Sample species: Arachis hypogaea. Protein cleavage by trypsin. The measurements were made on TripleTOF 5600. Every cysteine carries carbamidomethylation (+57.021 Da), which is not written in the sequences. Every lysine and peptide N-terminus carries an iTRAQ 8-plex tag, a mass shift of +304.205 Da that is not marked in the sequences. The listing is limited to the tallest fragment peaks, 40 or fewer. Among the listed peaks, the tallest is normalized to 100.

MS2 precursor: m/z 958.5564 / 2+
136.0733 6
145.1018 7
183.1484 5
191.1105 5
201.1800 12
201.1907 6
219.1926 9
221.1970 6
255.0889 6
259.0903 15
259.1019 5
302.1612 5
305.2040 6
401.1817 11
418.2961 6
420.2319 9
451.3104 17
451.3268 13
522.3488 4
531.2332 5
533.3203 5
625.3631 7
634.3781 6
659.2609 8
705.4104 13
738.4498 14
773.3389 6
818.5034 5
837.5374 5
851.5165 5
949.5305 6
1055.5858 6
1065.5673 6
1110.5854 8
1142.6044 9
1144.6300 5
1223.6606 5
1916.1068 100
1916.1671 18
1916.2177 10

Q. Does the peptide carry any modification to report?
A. None.

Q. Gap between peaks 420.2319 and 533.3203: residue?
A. The gap equals 113.0884 and corresponds to leucine or isoleucine (L/I), which has a residue mass of 113.0841.

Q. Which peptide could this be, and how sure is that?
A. DLTAIYEILEK (firm, 99%)

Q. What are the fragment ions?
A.
mz,ion
136.07,imm(Y)
420.23,b1
451.31,y1
533.32,b2
634.38,b3
705.41,b4
818.50,b5
1110.59,b7
1223.66,b8
1916.11,parent

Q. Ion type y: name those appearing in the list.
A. y1.